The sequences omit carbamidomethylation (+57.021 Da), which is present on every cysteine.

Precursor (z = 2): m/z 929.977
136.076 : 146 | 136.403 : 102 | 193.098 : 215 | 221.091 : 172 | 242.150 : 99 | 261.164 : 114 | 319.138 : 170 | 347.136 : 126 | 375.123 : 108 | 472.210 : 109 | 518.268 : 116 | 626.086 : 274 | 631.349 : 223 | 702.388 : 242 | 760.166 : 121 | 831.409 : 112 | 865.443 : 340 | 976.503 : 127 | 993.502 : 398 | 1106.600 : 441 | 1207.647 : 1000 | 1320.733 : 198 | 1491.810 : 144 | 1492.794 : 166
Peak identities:
y4	518.268
y5 +L	631.349
y6 +A	702.388
y7 +Y	865.443
y8 +Q	993.502
y9 +L	1106.600
y10 +T	1207.647
y11 +I	1320.733
y13 +GN	1491.810
b2 +GY	221.091
b9-18	976.503
a2	193.098
internal LQ	242.150
internal FGN	319.138
imm. Y	136.076
Best candidate: GYFGNITLQYALQQSR [low, 50%]; GYFGNITIQYALQQSR [low, 50%]
Measured neutral mass: 1857.939 Da

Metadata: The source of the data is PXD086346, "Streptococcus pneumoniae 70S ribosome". Organism of origin: Streptococcus pneumoniae TIGR4. Sample conditions: strain: TIGR4; material: purified 70S ribosome; genotype: wild type; extract: in-gel trypsin digest, three gel slices. Protein cleavage by trypsin. Spectra from Q Exactive HF.